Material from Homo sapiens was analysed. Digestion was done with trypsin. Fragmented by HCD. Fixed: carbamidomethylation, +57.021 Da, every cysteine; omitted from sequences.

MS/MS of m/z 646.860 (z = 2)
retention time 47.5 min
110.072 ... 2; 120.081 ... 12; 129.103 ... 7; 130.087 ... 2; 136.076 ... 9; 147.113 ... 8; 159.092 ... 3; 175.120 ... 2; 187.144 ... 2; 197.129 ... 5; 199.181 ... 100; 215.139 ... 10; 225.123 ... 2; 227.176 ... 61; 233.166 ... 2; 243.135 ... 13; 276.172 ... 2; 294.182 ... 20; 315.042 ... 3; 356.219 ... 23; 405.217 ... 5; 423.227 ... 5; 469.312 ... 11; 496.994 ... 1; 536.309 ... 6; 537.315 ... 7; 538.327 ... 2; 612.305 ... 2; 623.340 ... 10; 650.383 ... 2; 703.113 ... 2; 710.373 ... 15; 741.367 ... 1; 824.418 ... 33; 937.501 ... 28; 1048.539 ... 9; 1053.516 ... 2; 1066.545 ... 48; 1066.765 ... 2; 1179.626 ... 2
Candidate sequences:
  LLELNSSLEFK [0.99]
Modified residues: none
Elemental formula: C59H97N13O19
Calculated monoisotopic mass: 1291.7024 Da
Explained intensity: 87%
Source protein: E3 ubiquitin-protein transferase RMND5B (RMND5B, Q96G75)
Precursor neutral mass: 1291.705 Da
Stretches of unproven order: none
Annotated peaks: a2+ (199.18); b2+ (227.18); y9+ (1066.55); y7+ (824.42); y8+ (937.50); b3+ (356.22); y2+ (294.18); y6+ (710.37); int. LE (243.14); imm(F) (120.08); int. LE-CO (215.14); y5+ (623.34); y9-H2O+ (1048.54); y1+ (147.11); y1-H2O+ (129.10); y4+ (536.31); y3-H2O+ (405.22); y3+ (423.23); y1-NH3+ (130.09); int. LE-H2O (225.12); y2-H2O+ (276.17); y10+ (1179.63)